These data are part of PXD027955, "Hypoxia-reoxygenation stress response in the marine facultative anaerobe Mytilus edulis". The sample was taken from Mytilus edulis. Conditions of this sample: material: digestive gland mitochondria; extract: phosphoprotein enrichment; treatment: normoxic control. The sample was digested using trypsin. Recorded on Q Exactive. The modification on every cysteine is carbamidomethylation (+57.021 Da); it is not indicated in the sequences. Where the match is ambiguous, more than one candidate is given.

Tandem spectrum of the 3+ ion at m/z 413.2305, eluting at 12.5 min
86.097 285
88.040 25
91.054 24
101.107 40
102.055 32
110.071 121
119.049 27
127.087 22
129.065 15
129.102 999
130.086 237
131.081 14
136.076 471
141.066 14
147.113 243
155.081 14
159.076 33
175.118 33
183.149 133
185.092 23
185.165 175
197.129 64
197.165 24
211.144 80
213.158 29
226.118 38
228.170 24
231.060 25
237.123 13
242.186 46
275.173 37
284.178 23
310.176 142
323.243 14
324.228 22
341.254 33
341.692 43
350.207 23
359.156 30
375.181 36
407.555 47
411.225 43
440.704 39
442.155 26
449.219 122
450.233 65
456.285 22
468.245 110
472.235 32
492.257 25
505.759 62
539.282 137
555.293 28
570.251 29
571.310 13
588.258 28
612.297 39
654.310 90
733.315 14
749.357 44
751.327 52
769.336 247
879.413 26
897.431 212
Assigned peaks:
147.113: y1
310.176: y2
411.225: y3
468.245: y4
539.282: y5
654.310: y6
769.336: y7
897.431: y8
449.219: y8^2
505.759: y9^2
555.293: y10^2
228.170: b2
341.254: b3
350.207: b6^2
129.102: y1-H2O
130.086: y1-NH3
450.233: y4-H2O
751.327: y7-H2O
879.413: y8-H2O
440.704: y8-NH3^2
211.144: b2-NH3
323.243: b3-H2O
324.228: b3-NH3
284.178: b5-NH3^2
341.692: b6-NH3^2
101.107: a1
407.555: prec-NH3^3
129.065: internal AG
131.081: internal GT-CO
141.066: internal GT-H2O
159.076: internal GT
185.165: internal VI-CO
213.158: internal VI
231.060: internal DD
242.186: internal IK
359.156: internal KDD
86.097: immonium L/I
88.040: immonium D
136.076: immonium Y
Ranking: {"KVIKDDAGTYK": 0.99}
PTMs: none; Error: -1.4 ppm; Intensity explained: 83%; Bonds covered: 10 of 10; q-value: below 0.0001; Protein match: NCAM (MEDL_9544, A0A8S3QLI7); Protein positions: 264-274; Species: Mytilus edulis; Precursor neutral mass: 1236.670 Da